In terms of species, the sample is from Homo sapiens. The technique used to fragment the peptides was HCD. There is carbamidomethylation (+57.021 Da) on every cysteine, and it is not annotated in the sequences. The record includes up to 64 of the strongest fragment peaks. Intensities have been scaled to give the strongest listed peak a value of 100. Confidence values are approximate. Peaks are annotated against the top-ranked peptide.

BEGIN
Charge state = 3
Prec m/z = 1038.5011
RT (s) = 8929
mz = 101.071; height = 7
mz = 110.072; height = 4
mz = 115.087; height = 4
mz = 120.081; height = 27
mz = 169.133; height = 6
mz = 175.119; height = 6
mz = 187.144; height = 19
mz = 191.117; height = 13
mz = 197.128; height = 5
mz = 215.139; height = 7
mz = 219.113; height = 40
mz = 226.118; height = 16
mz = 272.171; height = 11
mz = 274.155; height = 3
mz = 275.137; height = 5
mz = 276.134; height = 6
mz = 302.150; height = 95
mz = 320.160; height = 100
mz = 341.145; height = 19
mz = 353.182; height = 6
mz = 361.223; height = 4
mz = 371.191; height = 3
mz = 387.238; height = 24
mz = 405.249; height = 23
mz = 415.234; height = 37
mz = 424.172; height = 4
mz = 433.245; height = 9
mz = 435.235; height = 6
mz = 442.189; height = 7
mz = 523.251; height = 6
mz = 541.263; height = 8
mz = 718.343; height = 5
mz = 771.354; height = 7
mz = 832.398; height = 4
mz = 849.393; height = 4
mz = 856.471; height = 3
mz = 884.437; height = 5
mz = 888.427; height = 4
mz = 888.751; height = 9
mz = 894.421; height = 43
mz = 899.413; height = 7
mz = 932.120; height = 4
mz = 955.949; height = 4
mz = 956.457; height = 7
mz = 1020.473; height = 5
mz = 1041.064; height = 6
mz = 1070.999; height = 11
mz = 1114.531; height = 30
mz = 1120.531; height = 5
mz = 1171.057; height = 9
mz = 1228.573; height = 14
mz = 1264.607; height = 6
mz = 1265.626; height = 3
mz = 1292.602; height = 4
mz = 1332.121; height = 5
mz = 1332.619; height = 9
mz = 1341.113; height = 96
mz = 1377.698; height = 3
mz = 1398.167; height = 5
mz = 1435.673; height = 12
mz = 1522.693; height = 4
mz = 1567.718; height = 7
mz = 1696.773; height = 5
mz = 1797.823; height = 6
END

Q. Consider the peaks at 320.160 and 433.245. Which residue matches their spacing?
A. They sit 113.085 apart, and that matches leucine or isoleucine (L/I) (residue mass 113.084).

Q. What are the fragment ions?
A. y1 +R (175.119) | y2 +P (272.171) | y3 +Y (435.235) | y6 +SFY (832.398) | y9 +PAN (1114.531) | y12 +PSH (1435.673) | y12^2 (718.343) | y13 +S (1522.693) | y15 +SS (1696.773) | y16 +T (1797.823) | y16^2 (899.413) | y17^2 +I (955.949) | y18^2 +E (1020.473) | y19^2 +T (1070.999) | y20^2 +V (1120.531) | y21^2 +T (1171.057) | y22^2 +D (1228.573) | y23^2 +Q (1292.602) | y25^3 +IP (932.120) | b2 +FA (219.113) | b3 +T (320.160) | b4 +I (433.245) | y24-18^2 (1332.121) | y24-17^2 (1332.619) | b3-18 (302.150) | b4-18 (415.234) | a2 (191.117) | a4 (405.249) | int. TI-28 (187.144) | int. TI-18 (197.128) | int. TI (215.139) | int. PQ (226.118) | int. PQD (341.145) | int. PQDTV (541.263) | immonium Q (101.071) | immonium H (110.072) | immonium F (120.081) | y17^2 isotope (956.457)

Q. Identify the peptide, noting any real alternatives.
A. FATIPQDTVTEITSSSPSHPANSFYYPR
Certainty: 99%
Could also be: none in contention